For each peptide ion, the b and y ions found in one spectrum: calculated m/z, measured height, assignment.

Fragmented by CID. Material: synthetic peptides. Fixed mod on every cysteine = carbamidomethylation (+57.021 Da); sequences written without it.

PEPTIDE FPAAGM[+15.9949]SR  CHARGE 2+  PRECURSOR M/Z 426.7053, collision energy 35
175.119 | 1 [y1],
233.608 | 1 [y4 2+],
245.128 | 18 [b2],
262.151 | 1 [y2],
269.126 | 1 [y5 2+],
304.645 | 4 [y6 2+],
316.166 | 9 [b3],
353.171 | 100 [y7 2+],
387.203 | 9 [b4],
409.186 | 1 [y3],
444.224 | 1 [b5],
466.208 | 24 [y4],
537.245 | 20 [y5],
591.260 | 1 [b6],
608.282 | 58 [y6],
678.292 | 1 [b7],
705.335 | 5 [y7]

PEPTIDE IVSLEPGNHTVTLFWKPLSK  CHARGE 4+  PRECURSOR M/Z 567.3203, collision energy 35
174.118 | 1 [y3 2+],
191.464 | 1 [y5 3+],
213.160 | 57 [b2],
234.145 | 1 [y2],
253.490 | 1 [y6 3+],
300.192 | 5 [b3],
302.513 | 1 [y7 3+],
340.208 | 1 [y8 3+],
347.229 | 1 [y3],
373.890 | 1 [y9 3+],
379.732 | 1 [y6 2+],
413.276 | 1 [b4],
440.596 | 1 [y11 3+],
444.282 | 3 [y4],
453.266 | 2 [y7 2+],
474.251 | 1 [b9 2+],
486.282 | 2 [y12 3+],
509.808 | 15 [y8 2+],
524.296 | 7 [y13 3+],
542.318 | 11 [b5],
543.303 | 4 [y14 3+],
560.332 | 2 [y9 2+],
572.377 | 1 [y5],
574.309 | 1 [b11 2+],
609.866 | 4 [y10 2+],
678.379 | 1 [b18 3+],
681.375 | 2 [b13 2+],
685.374 | 5 [y18 3+],
696.393 | 1 [b7],
728.919 | 2 [y12 2+],
754.909 | 1 [b14 2+],
758.456 | 3 [y6],
785.941 | 1 [y13 2+],
810.436 | 1 [b8],
814.451 | 2 [y14 2+],
862.978 | 100 [y15 2+],
905.524 | 2 [y7],
911.996 | 1 [b16 2+],
927.499 | 17 [y16 2+],
960.523 | 1 [b17 2+],
984.041 | 1 [y17 2+],
1017.065 | 1 [b18 2+],
1018.608 | 1 [y8],
1119.656 | 1 [y9],
1218.724 | 1 [y10],
1248.658 | 1 [b12]

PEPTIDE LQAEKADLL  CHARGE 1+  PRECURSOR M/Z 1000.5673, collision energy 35
313.187 | 2 [b3],
431.250 | 1 [y4],
442.230 | 8 [b4],
559.345 | 13 [y5],
570.325 | 7 [b5],
641.362 | 19 [b6],
688.388 | 6 [y6],
756.389 | 39 [b7],
759.425 | 14 [y7],
869.473 | 100 [b8],
887.483 | 4 [y8]

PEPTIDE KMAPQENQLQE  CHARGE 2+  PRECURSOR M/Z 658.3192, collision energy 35
260.143 | 5 [b2],
276.119 | 14 [y2],
331.180 | 37 [b3],
343.171 | 1 [b6 2+],
389.203 | 8 [y3],
400.192 | 1 [b7 2+],
428.233 | 2 [b4],
464.221 | 4 [b8 2+],
517.262 | 5 [y4],
520.763 | 18 [b9 2+],
556.291 | 12 [b5],
584.793 | 100 [b10 2+],
631.305 | 17 [y5],
685.334 | 21 [b6],
760.347 | 7 [y6],
799.377 | 12 [b7],
888.406 | 1 [y7],
927.435 | 26 [b8],
985.458 | 80 [y8],
1040.519 | 85 [b9],
1056.496 | 13 [y9],
1168.578 | 7 [b10],
1187.536 | 1 [y10]

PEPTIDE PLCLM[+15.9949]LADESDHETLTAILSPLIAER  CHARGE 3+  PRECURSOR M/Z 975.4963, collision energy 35
301.187 | 1 [y5 2+],
371.175 | 3 [b3],
375.199 | 3 [y3],
393.229 | 1 [y7 2+],
484.259 | 4 [b4],
488.283 | 2 [y4],
506.314 | 2 [y9 2+],
541.832 | 4 [y10 2+],
592.356 | 4 [y11 2+],
601.367 | 4 [y5],
631.294 | 5 [b5],
698.420 | 47 [y6],
699.422 | 20 [y13 2+],
699.805 | 20 [b12 2+],
744.378 | 6 [b6],
764.326 | 10 [b13 2+],
785.452 | 65 [y7],
814.850 | 12 [b14 2+],
815.415 | 9 [b7],
832.473 | 4 [y15 2+],
871.392 | 14 [b15 2+],
898.536 | 49 [y8],
921.916 | 19 [b16 2+],
930.442 | 13 [b8],
933.502 | 9 [y17 2+],
957.435 | 100 [b17 2+],
998.023 | 3 [y18 2+],
1011.620 | 24 [y9],
1013.977 | 36 [b18 2+],
1055.537 | 10 [y19 2+],
1059.485 | 6 [b9],
1070.519 | 47 [b19 2+],
1082.657 | 14 [y10],
1091.055 | 6 [y20 2+],
1114.035 | 41 [b20 2+],
1147.597 | 6 [y21 2+],
1162.561 | 4 [b21 2+],
1183.704 | 21 [y11],
1219.103 | 5 [b22 2+],
1221.115 | 9 [y22 2+],
1261.544 | 7 [b11],
1277.657 | 7 [y23 2+],
1296.789 | 7 [y12],
1311.164 | 4 [b24 2+],
1375.685 | 8 [b25 2+],
1397.836 | 6 [y13],
1398.603 | 2 [b12],
1414.214 | 2 [y25 2+],
1526.879 | 1 [y14],
1527.645 | 2 [b13],
1628.693 | 1 [b14],
1663.938 | 1 [y15],
1741.777 | 2 [b15],
1913.862 | 1 [b17]

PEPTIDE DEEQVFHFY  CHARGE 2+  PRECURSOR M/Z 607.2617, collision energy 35
182.081 | 4 [y1],
245.077 | 19 [b2],
329.150 | 30 [y2],
374.119 | 14 [b3],
466.208 | 100 [y3],
485.227 | 13 [y7 2+],
502.178 | 40 [b4],
516.725 | 9 [b8 2+],
549.748 | 2 [y8 2+],
601.246 | 7 [b5],
613.277 | 25 [y4],
712.345 | 48 [y5],
748.315 | 60 [b6],
840.404 | 22 [y6],
885.374 | 42 [b7],
969.446 | 31 [y7],
1032.442 | 13 [b8]

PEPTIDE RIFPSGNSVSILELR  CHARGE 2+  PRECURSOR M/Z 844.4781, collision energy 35
270.192 | 2 [b2],
288.203 | 37 [y2],
415.261 | 2 [y7 2+],
417.246 | 24 [y3],
417.261 | 24 [b3],
430.225 | 3 [b8 2+],
458.777 | 2 [y8 2+],
514.314 | 9 [b4],
515.798 | 1 [y9 2+],
523.275 | 11 [b10 2+],
530.330 | 7 [y4],
544.309 | 2 [y10 2+],
579.817 | 5 [b11 2+],
601.346 | 8 [b5],
636.351 | 20 [y12 2+],
636.359 | 20 [b12 2+],
643.414 | 13 [y5],
658.367 | 10 [b6],
700.880 | 6 [b13 2+],
709.886 | 6 [y13 2+],
730.446 | 32 [y6],
757.422 | 4 [b14 2+],
766.428 | 6 [y14 2+],
772.410 | 19 [b7],
829.514 | 49 [y7],
859.442 | 11 [b8],
916.546 | 12 [y8],
958.510 | 25 [b9],
1030.589 | 8 [y9],
1045.542 | 21 [b10],
1087.611 | 15 [y10],
1158.627 | 38 [b11],
1174.643 | 9 [y11],
1271.695 | 64 [y12],
1271.711 | 64 [b12],
1400.753 | 100 [b13],
1418.764 | 25 [y13],
1513.837 | 41 [b14],
1531.848 | 28 [y14]

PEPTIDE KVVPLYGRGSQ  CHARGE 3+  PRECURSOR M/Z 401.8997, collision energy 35
147.076 | 7 [y1],
164.123 | 1 [b3 2+],
212.650 | 2 [b4 2+],
224.119 | 1 [y4 2+],
228.171 | 1 [b2],
234.108 | 2 [y2],
252.630 | 7 [y5 2+],
269.192 | 10 [b5 2+],
291.130 | 5 [y3],
327.239 | 10 [b3],
334.162 | 94 [y6 2+],
350.723 | 32 [b6 2+],
379.234 | 7 [b7 2+],
390.704 | 33 [y7 2+],
424.292 | 43 [b4],
439.230 | 9 [y8 2+],
447.231 | 6 [y4],
457.285 | 16 [b8 2+],
485.795 | 4 [b9 2+],
488.764 | 3 [y9 2+],
504.252 | 69 [y5],
529.311 | 22 [b10 2+],
537.376 | 100 [b5],
538.298 | 30 [y10 2+],
667.316 | 47 [y6],
700.439 | 4 [b6],
780.400 | 1 [y7]

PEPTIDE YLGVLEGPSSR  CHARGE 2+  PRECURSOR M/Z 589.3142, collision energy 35
175.119 | 1 [y1],
252.132 | 1 [y5 2+],
262.151 | 5 [y2],
277.155 | 23 [b2],
334.176 | 15 [b3],
349.183 | 1 [y3],
373.196 | 1 [y7 2+],
422.730 | 1 [y8 2+],
433.245 | 29 [b4],
446.236 | 15 [y4],
451.241 | 7 [y9 2+],
503.257 | 65 [y5],
507.783 | 5 [y10 2+],
546.329 | 24 [b5],
632.300 | 46 [y6],
675.371 | 31 [b6],
732.393 | 8 [b7],
745.384 | 100 [y7],
829.445 | 1 [b8],
844.452 | 6 [y8],
901.474 | 86 [y9],
916.477 | 7 [b9],
1003.509 | 4 [b10],
1014.558 | 2 [y10]